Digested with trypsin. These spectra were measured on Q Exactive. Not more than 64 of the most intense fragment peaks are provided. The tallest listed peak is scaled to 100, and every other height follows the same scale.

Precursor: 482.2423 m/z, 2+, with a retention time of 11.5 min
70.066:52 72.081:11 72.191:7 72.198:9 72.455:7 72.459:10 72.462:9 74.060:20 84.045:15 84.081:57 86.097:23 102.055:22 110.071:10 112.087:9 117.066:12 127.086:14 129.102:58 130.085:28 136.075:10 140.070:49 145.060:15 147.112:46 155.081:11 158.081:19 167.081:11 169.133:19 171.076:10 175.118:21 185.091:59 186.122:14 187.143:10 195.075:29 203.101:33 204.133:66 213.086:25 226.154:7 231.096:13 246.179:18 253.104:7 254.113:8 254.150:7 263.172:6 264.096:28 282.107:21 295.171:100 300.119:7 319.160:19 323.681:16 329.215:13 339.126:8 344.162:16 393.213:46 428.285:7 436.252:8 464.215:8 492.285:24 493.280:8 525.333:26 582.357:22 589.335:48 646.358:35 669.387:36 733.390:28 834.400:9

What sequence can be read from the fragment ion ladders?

Neutral precursor mass: 962.470 Da, from m/z 482.2423 at charge 2+.

In the y series, reading runs from the C-terminus and begins at water plus a proton (19.018):
y1 147.112: +128.094 = K
y2 246.179: +99.067 = V
y3 393.213: +147.034 = M(+15.99)
y4 492.285: +99.072 = V
y5 589.335: +97.050 = P
y6 646.358: +57.023 = G
y7 733.390: +87.032 = S
End of the y ladder to MH+: 230.09 = a gap that could be E + T

Reading, N- to C-terminus: [230.09 Da]SGPVM[+15.9949]VK (unresolved stretches are given as masses).

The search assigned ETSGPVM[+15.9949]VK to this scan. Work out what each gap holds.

Gap 230.09 -> ET (230.090)
The peptide's calculated mass is 962.474 Da.

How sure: 99%
Ion assignments: y1+ +K = 147.112, y2+ +V = 246.179, y3+ +M[+15.9949] = 393.213, y4+ +V = 492.285, y5+ +P = 589.335, y5++ = 295.171, y6+ +G = 646.358, y6++ = 323.681, y7+ +S = 733.390, b2+ +ET = 231.096, y1-H2O+ = 129.102, y1-NH3+ = 130.085, y3-CH4SO+ = 329.215, y4-CH4SO+ = 428.285, y5-CH4SO+ = 525.333, y5-CH4SO++ = 263.172, y6-CH4SO+ = 582.357, y7-CH4SO+ = 669.387, b2-H2O+ = 213.086, b3-H2O+ = 300.119, a1+ = 102.055, a2+ = 203.101, int. GPV = 254.150, int. PVM[+15.9949] = 344.162, P immonium = 70.066, V immonium = 72.081, T immonium = 74.060, E-H2O immonium = 84.045, K-NH3 immonium = 84.081